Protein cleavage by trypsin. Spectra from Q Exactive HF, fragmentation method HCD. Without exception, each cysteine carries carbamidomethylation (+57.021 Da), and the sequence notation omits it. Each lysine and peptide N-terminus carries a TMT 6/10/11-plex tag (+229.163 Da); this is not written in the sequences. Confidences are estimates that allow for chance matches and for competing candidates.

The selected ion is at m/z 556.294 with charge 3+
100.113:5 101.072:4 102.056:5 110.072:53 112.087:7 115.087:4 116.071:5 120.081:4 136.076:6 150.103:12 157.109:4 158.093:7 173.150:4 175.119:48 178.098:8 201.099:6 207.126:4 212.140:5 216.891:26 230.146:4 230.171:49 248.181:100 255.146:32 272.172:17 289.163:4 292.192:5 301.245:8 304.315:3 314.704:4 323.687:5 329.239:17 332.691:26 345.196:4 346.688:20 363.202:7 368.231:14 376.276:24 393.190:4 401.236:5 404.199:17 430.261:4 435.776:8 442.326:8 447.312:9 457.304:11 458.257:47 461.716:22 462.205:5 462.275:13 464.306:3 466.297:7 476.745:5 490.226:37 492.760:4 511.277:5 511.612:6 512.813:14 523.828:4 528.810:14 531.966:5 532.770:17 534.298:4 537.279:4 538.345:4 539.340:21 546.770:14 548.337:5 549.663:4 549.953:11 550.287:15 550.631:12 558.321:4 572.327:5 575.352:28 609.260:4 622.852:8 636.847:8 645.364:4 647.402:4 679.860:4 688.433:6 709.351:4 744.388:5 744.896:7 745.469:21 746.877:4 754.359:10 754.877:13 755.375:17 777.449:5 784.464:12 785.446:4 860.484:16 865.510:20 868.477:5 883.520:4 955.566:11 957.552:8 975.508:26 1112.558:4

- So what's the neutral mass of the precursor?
  It comes to 1665.860 Da, via (m/z − 1.00728) × 3.

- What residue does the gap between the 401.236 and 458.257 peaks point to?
  Gap 57.021: glycine (G), residue mass 57.021.

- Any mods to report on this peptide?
  Yes, list deamidation on N7.

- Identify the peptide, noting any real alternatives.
  GNGPHDN(deam)GIIVSTR
How sure: 90%
Lower-ranked matches: none

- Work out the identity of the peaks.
  175.12 [y1] | 363.20 [y3] | 462.28 [y4] | 575.35 [y5] | 688.43 [y6] | 745.47 [y7] | 860.48 [y8] | 975.51 [y9] | 1112.56 [y10] | 401.24 [b2] | 458.26 [b3] | 346.69 [b5++] | 404.20 [b6++] | 461.72 [b7++] | 490.23 [b8++] | 546.77 [b9++] | 746.88 [b13++] | 157.11 [y1-H2O] | 158.09 [y1-NH3] | 558.32 [y5-NH3] | 430.26 [a3] | 550.29 [precursor-H2O+++] | 550.63 [precursor-NH3+++] | 110.07 [immonium H] | 112.09 [immonium R-NH3] | 230.17 [whole tag]